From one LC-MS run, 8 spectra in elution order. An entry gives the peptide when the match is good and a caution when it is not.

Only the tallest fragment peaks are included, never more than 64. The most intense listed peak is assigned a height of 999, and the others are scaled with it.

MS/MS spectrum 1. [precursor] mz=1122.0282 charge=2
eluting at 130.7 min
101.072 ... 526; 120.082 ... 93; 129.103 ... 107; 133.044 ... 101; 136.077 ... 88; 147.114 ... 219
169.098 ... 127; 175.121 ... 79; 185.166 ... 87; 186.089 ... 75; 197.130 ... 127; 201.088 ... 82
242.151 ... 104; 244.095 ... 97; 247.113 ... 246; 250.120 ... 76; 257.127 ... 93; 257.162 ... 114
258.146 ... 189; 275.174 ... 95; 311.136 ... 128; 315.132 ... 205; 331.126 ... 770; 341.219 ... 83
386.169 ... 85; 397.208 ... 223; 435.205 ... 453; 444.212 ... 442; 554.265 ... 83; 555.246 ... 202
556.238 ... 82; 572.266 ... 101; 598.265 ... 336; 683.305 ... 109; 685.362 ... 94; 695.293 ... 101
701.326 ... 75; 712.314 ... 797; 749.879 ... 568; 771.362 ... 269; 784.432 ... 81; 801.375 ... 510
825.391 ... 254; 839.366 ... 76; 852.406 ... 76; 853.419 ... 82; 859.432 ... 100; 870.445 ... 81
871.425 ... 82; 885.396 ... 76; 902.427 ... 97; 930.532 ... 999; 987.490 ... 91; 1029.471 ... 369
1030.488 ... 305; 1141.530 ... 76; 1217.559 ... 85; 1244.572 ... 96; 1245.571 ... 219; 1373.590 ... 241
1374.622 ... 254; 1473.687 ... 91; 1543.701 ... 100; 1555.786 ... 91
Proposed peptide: SDQLQQAVQSQ[Deamidated]GFINYC[Carbamidomethyl]QK
Assignment confidence: 0.50
Next best: SDQLQQAVQ[Deamidated]SQGFINYC[Carbamidomethyl]QK, probability 0.45
The fragments leave the site open.
Neutral mass: 2242.042 Da
Identified fragments for the first candidate: Imm-Q (101.072); Imm-F (120.082); y1-H2O (129.103); Imm-C(cam) (133.044); Imm-Y (136.077); y1 (147.114); internal-QL (242.151); internal-DQ (244.095); internal-QQ (257.127); y2-H2O (257.162); y2-NH3 (258.146); y2 (275.174); b3 (331.126); y3 (435.205); b4 (444.212); b5-H2O (554.265); b5-NH3 (555.246); b5 (572.266); y4 (598.265); b6-NH3 (683.305); y5-NH3 (695.293); y5 (712.314); b7 (771.362); y6 (825.391); b8-H2O (852.406); b8-NH3 (853.419); b8 (870.445); y8 (1029.471); y10 (1245.571); y11 (1373.590); y13 (1543.701)

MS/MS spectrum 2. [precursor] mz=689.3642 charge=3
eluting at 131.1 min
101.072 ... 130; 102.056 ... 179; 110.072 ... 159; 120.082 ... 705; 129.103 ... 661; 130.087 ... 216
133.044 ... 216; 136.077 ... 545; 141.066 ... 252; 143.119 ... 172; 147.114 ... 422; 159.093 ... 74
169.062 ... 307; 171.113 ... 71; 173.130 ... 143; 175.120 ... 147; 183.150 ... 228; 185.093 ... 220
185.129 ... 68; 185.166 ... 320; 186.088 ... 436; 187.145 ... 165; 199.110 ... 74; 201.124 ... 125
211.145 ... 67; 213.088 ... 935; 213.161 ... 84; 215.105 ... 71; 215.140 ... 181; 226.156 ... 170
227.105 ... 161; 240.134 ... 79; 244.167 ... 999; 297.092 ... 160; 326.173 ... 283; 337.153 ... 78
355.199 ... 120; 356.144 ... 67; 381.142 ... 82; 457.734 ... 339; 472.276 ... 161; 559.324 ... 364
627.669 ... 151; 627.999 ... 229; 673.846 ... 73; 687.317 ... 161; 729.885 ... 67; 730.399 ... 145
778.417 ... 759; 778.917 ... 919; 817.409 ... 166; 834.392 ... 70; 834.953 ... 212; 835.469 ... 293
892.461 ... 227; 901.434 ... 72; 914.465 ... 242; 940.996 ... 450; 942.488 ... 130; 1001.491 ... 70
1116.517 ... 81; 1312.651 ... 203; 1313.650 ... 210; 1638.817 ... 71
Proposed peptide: ANPDLPILIREC[Carbamidomethyl]SDVQ[Deamidated]PK
Assignment confidence: 0.90
Error: +9.4 ppm; Neutral mass: 2065.071 Da
Identified fragments: Imm-E (102.056); y1-H2O (129.103); y1-NH3 (130.087); Imm-C(cam) (133.044); y1 (147.114); b2-NH3 (169.062); b2 (186.088); y2-H2O (226.156); y2 (244.167); internal-PDL (326.173); y3-H2O (355.199); b4-NH3 (381.142); y4 (472.276); y16+++ (627.669); y16+++ 13C (627.999); y12++ (729.885); y13++ (778.417); y13++ 13C (778.917); y14++ (834.953); y15++ (892.461); y16++ (940.996)

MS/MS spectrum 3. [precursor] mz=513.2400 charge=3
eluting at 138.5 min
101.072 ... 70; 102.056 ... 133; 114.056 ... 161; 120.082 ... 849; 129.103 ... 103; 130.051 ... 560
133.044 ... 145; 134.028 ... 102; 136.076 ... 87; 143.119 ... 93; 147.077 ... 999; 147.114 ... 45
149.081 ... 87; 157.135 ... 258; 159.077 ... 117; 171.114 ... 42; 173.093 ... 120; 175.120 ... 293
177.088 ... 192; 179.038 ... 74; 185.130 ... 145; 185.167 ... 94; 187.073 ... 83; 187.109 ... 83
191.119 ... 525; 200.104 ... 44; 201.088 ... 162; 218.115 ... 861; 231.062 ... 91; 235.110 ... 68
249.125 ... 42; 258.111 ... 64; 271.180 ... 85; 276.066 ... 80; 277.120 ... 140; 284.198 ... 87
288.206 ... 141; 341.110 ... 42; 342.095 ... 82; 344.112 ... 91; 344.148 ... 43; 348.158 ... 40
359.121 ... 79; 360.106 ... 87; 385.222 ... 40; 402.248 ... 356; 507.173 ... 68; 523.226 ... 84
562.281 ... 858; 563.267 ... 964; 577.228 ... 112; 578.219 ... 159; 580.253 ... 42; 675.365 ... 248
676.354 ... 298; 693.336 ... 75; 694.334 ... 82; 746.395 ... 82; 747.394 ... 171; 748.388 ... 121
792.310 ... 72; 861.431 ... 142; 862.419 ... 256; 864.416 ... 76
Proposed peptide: AFEN[Deamidated]DVDALC[Carbamidomethyl]NLR
Assignment confidence: 0.98
Error: +6.7 ppm; Neutral mass: 1536.698 Da
Identified fragments: Imm-E (102.056); Imm-F (120.082); Imm-C(cam) (133.044); y1 (175.120); a2 (191.119); y2-NH3 (271.180); y2 (288.206); internal-EN[Deamidated]D-H2O (342.095); b3 (348.158); internal-EN[Deamidated]D (360.106); y3-NH3 (385.222); y3 (402.248); internal-FEN[Deamidated]D (507.173); y4 (562.281); b5 (578.219); y5 (675.365); b7 (792.310); y7 (861.431)

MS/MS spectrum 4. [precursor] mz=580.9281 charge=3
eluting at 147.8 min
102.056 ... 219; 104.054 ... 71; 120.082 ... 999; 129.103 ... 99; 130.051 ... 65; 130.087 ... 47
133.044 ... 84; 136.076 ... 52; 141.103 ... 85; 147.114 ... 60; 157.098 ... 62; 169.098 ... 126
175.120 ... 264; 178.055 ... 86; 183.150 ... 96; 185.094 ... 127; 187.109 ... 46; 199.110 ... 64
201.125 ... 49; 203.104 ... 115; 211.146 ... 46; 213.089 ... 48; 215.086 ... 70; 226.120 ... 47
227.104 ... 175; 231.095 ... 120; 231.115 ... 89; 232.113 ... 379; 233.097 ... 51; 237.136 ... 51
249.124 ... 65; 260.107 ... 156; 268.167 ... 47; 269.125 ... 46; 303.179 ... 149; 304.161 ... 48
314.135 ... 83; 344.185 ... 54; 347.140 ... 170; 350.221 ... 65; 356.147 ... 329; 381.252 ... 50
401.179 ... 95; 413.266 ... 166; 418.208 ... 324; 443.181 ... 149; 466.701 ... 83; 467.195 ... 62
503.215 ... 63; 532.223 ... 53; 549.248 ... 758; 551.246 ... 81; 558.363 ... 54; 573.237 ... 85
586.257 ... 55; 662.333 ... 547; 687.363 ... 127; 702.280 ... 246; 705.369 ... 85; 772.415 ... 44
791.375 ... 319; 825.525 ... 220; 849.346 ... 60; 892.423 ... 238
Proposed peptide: C[Carbamidomethyl]VSPEEFTEIMNQ[Deamidated]R
Assignment confidence: 0.55
Next best: C[Carbamidomethyl]VSPEEFTEIMN[Deamidated]QR, probability 0.45
The fragments leave the site open.
Neutral mass: 1739.762 Da
Identified fragments for the first candidate: Imm-E (102.056); Imm-M (104.054); Imm-F (120.082); a1 (133.044); internal-SP-CO (157.098); internal-VS-H2O (169.098); y1 (175.120); internal-SP (185.094); internal-VS (187.109); internal-PE-CO (199.110); internal-PE (227.104); internal-FT-H2O (231.115); a2 (232.113); internal-FT (249.124); b2 (260.107); y2 (304.161); internal-SPE (314.135); internal-TEI (344.185); b3 (347.140); internal-PEE (356.147); y3-NH3 (401.179); y3 (418.208); internal-SPEE (443.181); internal-PEEF (503.215); y4-NH3 (532.223); y4 (549.248); b5 (573.237); y5 (662.333); b6 (702.280); y6 (791.375); b7 (849.346); y7 (892.423)

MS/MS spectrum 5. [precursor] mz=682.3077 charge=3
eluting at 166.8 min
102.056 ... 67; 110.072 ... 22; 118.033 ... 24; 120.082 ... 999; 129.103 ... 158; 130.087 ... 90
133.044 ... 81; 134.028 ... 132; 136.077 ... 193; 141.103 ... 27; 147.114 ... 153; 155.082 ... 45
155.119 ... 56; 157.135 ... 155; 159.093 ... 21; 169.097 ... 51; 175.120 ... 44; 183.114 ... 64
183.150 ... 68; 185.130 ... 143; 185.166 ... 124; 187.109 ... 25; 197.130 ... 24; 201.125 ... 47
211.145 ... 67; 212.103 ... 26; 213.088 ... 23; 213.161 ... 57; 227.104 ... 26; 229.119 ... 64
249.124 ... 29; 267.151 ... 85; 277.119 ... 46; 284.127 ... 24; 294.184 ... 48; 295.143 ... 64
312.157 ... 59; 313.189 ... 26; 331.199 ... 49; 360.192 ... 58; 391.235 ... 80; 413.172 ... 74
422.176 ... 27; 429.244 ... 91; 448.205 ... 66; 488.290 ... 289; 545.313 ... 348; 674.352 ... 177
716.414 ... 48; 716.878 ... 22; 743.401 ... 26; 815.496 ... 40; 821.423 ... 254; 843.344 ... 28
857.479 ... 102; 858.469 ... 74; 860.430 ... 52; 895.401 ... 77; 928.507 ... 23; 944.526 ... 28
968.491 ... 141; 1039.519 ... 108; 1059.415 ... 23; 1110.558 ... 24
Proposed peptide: LATGSDDN[Deamidated]C[Carbamidomethyl]AAFFEGPPFK
Assignment confidence: 0.98
Error: +6.3 ppm; Neutral mass: 2043.901 Da
Identified fragments: Imm-E (102.056); Imm-F (120.082); y1-H2O (129.103); y1-NH3 (130.087); Imm-C(cam) (133.044); y1 (147.114); internal-GP (155.082); a2 (157.135); b2 (185.130); internal-FE-CO (249.124); internal-FF-CO (267.151); internal-FE (277.119); internal-EGP (284.127); y2 (294.184); internal-FF (295.143); y3 (391.235); y4 (488.290); y5 (545.313); y6 (674.352); y7 (821.423); y15-NH3++ (843.344); y8 (968.491); y9 (1039.519); b11-H2O (1059.415); y10 (1110.558)

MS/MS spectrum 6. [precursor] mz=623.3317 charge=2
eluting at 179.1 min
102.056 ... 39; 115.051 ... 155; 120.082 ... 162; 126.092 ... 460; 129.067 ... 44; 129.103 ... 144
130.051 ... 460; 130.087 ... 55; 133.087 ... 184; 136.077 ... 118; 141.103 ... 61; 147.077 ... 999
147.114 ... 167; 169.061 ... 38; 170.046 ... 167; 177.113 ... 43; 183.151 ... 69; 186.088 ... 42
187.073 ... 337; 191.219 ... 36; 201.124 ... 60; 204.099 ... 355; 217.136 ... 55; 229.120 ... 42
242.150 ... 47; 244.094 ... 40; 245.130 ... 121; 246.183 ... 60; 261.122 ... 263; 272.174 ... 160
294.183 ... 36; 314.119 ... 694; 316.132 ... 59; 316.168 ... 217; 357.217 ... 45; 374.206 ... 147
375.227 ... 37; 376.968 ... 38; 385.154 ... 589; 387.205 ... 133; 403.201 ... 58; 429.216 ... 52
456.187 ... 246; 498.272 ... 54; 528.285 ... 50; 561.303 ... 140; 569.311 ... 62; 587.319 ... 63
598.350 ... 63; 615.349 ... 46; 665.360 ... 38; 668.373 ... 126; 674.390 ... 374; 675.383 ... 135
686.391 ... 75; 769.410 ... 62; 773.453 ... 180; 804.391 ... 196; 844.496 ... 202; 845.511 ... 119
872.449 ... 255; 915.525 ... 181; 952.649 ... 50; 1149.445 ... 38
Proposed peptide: [Acetyl]-C[Carbamidomethyl]KAAVLWEVK
Assignment confidence: 0.75
Next best: C[Carbamidomethyl]K[Acetyl]AAVLWEVK, probability 0.15
The fragments leave the site open.
Neutral mass: 1244.649 Da
Identified fragments for the first candidate: Imm-E (102.056); y1-H2O (129.103); y1-NH3 (130.087); y1 (147.114); internal-AAV (242.150); y2 (246.183); b2-NH3 (314.119); y3-H2O (357.217); y3 (375.227); b3-NH3 (385.154); internal-LWE (429.216); b4-NH3 (456.187); internal-VLWE (528.285); y4 (561.303); y5 (674.390); y6 (773.453); y7 (844.496); y8 (915.525)

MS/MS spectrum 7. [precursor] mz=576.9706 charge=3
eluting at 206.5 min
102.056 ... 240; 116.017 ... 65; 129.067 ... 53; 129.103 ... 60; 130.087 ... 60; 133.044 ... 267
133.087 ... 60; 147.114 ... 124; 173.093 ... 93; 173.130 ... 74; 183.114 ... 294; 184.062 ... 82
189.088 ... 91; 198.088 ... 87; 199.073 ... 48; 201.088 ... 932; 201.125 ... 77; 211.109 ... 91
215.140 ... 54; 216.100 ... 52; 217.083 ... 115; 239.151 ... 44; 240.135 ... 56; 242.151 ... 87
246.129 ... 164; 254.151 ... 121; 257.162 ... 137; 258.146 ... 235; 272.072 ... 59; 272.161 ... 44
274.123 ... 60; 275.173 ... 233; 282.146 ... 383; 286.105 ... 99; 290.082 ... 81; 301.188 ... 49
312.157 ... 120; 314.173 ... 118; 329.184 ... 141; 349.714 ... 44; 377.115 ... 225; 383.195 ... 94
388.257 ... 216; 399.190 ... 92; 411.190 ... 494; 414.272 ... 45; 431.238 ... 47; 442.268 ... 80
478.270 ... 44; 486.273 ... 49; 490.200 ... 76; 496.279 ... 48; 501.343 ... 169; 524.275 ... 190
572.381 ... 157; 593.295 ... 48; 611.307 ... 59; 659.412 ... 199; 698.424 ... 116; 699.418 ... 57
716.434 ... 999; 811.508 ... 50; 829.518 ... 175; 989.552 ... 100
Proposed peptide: [Gln->pyro-Glu]-QVAELSEC[Carbamidomethyl]IGSALIQK
Assignment confidence: 0.99
Error: +7.8 ppm; Neutral mass: 1727.890 Da
Identified fragments: Imm-E (102.056); y1-H2O (129.103); y1-NH3 (130.087); Imm-C(cam) (133.044); y1 (147.114); internal-AE-CO (173.093); internal-LS-CO (173.130); a2 (183.114); internal-SE-CO (189.088); internal-GSA-H2O (198.088); internal-SE-H2O (199.073); internal-AE (201.088); internal-LS (201.125); b2 (211.109); internal-GSA (216.100); internal-SE (217.083); internal-IQ (242.151); internal-C[Carbamidomethyl]I-CO (246.129); a3 (254.151); y2-H2O (257.162); y2-NH3 (258.146); internal-EC[Carbamidomethyl]-H2O (272.072); internal-SAL (272.161); internal-C[Carbamidomethyl]I (274.123); y2 (275.173); b3 (282.146); internal-EC[Carbamidomethyl] (290.082); internal-AEL (314.173); internal-IGSA (329.184); y7-H2O++ (349.714); internal-SEC[Carbamidomethyl] (377.115); a4 (383.195); y3 (388.257); b4 (411.190); y9-H2O++ (486.273); internal-LSEC[Carbamidomethyl] (490.200); a5 (496.279); y4 (501.343); b5 (524.275); y5 (572.381); b6-H2O (593.295); b6 (611.307); y6 (659.412); y7-H2O (698.424); y7 (716.434); y8-H2O (811.508); y8 (829.518); y9 (989.552)

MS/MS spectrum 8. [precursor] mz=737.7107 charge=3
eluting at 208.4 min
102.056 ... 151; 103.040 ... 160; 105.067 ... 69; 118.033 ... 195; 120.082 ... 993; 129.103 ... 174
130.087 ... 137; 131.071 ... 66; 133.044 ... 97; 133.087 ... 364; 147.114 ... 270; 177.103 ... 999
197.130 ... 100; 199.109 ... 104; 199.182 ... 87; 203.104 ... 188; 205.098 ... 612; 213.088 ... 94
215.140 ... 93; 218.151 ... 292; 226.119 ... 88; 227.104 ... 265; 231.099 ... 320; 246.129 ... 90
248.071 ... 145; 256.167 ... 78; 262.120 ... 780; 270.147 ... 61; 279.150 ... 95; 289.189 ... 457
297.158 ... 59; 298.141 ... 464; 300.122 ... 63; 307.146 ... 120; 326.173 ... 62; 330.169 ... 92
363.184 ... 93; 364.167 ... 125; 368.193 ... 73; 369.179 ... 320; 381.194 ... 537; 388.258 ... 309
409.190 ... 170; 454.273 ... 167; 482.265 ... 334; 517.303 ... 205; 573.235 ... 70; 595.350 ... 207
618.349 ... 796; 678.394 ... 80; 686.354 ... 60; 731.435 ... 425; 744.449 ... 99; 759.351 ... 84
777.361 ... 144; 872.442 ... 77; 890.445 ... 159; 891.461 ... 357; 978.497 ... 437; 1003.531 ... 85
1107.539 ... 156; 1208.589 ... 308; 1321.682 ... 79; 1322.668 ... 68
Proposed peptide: GFGFPQ[Deamidated]AALITESC[Carbamidomethyl]ITEVAAK
Assignment confidence: 0.99
Error: +7.8 ppm; Neutral mass: 2210.110 Da
Identified fragments: Imm-E (102.056); Imm-F (120.082); y1-H2O (129.103); y1-NH3 (130.087); Imm-C(cam) (133.044); y1 (147.114); a2 (177.103); internal-IT-H2O (197.130); internal-PQ[Deamidated]-CO (199.109); internal-TE-CO (203.104); b2 (205.098); internal-TE-H2O (213.088); internal-IT (215.140); y2 (218.151); internal-PQ[Deamidated] (227.104); internal-TE (231.099); internal-SC[Carbamidomethyl] (248.071); internal-AAL (256.167); b3 (262.120); y3 (289.189); internal-PQ[Deamidated]A (298.141); internal-TEV (330.169); internal-PQ[Deamidated]AA (369.179); a4 (381.194); y4 (388.258); b4 (409.190); internal-PQ[Deamidated]AAL (482.265); y5 (517.303); internal-PQ[Deamidated]AALI (595.350); y6 (618.349); y7 (731.435); b8-H2O (759.351); b8 (777.361); b9-H2O (872.442); b9 (890.445); y8 (891.461); y9 (978.497); b10 (1003.531); y10 (1107.539); y11 (1208.589); y12 (1321.682)

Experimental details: Species sampled: Homo sapiens. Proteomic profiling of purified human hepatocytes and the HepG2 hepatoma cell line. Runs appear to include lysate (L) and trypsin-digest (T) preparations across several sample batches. The sample: method: Q Exactive, LC-MS/MS. Digestion enzyme: trypsin. Spectra were acquired by HCD fragmentation.